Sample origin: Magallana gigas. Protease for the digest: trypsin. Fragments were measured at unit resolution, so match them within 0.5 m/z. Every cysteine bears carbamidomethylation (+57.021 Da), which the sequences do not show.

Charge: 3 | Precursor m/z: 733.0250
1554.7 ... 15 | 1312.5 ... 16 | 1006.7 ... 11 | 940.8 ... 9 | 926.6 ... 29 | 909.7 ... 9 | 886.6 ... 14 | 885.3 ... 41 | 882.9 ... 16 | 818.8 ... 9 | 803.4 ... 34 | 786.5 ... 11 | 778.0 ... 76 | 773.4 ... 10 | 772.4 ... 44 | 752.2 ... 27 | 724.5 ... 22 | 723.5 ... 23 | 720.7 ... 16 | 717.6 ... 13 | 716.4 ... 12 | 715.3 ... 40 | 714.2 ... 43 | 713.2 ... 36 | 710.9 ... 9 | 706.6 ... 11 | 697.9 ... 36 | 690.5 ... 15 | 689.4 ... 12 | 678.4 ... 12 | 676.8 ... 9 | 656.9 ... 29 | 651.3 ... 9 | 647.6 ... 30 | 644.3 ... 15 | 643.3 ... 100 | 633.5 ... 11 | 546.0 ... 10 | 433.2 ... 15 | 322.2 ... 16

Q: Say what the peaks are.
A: 433.2 is y4, 643.3 is y6, 322.2 is y6 2+, 772.4 is y7, 885.3 is y8, 697.9 is y12 2+, 818.8 is y14 2+, 1006.7 is y17 2+, 803.4 is b7, 1312.5 is b11, 656.9 is b11 2+, 713.2 is b12 2+, 1554.7 is b13, 778.0 is b13 2+, 882.9 is b15 2+, 926.6 is b16 2+, 644.3 is y6 M+1, 773.4 is y7 M+1

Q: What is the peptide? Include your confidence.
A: ANLFDEITCTFLEPLSGNR (prob. 99%)

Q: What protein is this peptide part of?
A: Bullous pemphigoid antigen 1, isoforms 1/2/3/4 (CGI_10005879, K1PNP9), residues 2670 to 2688 (other genes whose proteins hold it: 1).

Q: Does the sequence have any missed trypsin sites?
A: The peptide contains none.

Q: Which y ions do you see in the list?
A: y4, y6, y7, y8, y12, y14 and y17.